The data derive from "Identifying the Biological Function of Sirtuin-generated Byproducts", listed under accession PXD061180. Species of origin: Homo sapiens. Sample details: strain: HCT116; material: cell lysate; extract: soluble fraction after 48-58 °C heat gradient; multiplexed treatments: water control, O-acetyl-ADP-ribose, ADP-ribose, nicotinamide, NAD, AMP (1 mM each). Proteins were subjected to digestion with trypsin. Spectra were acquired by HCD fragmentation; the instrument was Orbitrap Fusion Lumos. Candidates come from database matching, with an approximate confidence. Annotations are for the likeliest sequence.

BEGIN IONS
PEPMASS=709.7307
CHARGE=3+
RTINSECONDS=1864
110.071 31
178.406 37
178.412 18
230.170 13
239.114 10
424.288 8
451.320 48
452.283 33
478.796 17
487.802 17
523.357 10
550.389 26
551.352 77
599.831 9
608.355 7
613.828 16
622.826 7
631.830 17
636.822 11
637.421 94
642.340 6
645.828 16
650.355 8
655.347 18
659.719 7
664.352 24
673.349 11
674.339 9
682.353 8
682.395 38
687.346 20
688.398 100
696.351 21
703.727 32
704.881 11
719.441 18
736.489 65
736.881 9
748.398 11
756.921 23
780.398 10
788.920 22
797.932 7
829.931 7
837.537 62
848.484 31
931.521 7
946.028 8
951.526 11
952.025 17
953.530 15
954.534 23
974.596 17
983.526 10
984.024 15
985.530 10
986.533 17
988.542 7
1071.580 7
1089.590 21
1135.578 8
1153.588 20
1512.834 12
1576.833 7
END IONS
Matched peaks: 451.320 (y1); 550.389 (y2); 637.421 (y3); 736.489 (y4); 837.537 (y5); 974.596 (y6); 487.802 (y6++); 704.881 (y10++); 1576.833 (y12); 788.920 (y12++); 452.283 (b1); 551.352 (b2); 719.441 (b4); 848.484 (b5); 1153.588 (b8); 645.828 (b9++); 696.351 (b10++); 478.796 (y6-H2O++); 1512.834 (y12-CH4SO); 756.921 (y12-CH4SO++); 931.521 (b6-CH4SO); 988.542 (b7-CH4SO); 1089.590 (b8-CH4SO); 1135.578 (b8-H2O); 636.822 (b9-H2O++); 687.346 (b10-H2O++); 736.881 (b11-H2O++); 780.398 (b12-H2O++); 829.931 (b13-H2O++); 424.288 (a1); 523.357 (a2); 688.398 (p-CH4SO+++); 703.727 (p-H2O+++); 239.114 (internal TH); 110.071 (imm H)
Candidates:
1. (+304.21)-FVPAEM(+15.99)GTHTVSVK(+304.21) [0.99]
Modified residues: a TMTpro tag on the N-terminus, oxidation on M6 and a TMTpro tag on K14
Molecular formula: C83[13C]14H157N19[15N]4O27S
Calculated monoisotopic mass: 2126.1691 Da
Intensity explained: 70%
Bonds covered: 10 of 13
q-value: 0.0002
From protein: Filamin-A (FLNA, P21333)
Position in protein: 2202-2215
Observed mass: 2126.170 Da
Order not fixed by the main ion series: P3-A4, M6-T8